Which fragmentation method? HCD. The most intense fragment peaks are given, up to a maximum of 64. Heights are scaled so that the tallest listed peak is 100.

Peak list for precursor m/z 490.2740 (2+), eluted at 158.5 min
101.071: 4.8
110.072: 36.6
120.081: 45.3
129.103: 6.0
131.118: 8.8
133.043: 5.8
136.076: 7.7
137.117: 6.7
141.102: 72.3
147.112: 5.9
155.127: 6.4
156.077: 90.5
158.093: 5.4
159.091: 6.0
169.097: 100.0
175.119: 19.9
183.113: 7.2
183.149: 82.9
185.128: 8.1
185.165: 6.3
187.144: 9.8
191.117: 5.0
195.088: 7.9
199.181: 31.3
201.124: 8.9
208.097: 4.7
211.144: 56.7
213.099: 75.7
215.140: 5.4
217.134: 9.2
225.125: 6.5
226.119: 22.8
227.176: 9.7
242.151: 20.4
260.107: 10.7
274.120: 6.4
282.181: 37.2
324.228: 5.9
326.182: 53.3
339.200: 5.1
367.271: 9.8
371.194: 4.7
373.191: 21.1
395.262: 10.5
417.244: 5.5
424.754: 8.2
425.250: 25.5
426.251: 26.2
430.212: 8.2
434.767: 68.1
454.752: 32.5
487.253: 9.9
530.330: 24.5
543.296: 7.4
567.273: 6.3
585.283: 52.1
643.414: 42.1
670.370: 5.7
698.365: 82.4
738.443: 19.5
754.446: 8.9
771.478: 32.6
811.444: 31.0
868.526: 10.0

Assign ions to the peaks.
[(169.097, "b2"), (156.077, "y1"), (183.149, "internal-PI-CO"), (698.365, "y6"), (213.099, "y2"), (141.102, "a2"), (211.144, "internal-PI"), (326.182, "y3"), (585.283, "y5"), (282.181, "b3"), (110.072, "imm(H)"), (454.752, "y8²⁺"), (199.181, "internal-II-CO"), (811.444, "y7"), (425.250, "y4"), (373.191, "internal-IC[Carbamidomethyl]V"), (260.107, "internal-C[Carbamidomethyl]V"), (395.262, "b4"), (367.271, "a4"), (227.176, "internal-II"), (430.212, "internal-C[Carbamidomethyl]VLG"), (195.088, "y2-H2O"), (274.120, "internal-IC[Carbamidomethyl]"), (324.228, "internal-PII"), (133.043, "imm(C(cam))")]

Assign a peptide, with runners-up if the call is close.
#1 APIIC[Carbamidomethyl]VLGH [99%]

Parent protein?
Eukaryotic translation initiation factor 5B (EIF5B, O60841), residues 631 to 639.

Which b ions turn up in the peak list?
b2, b3 and b4.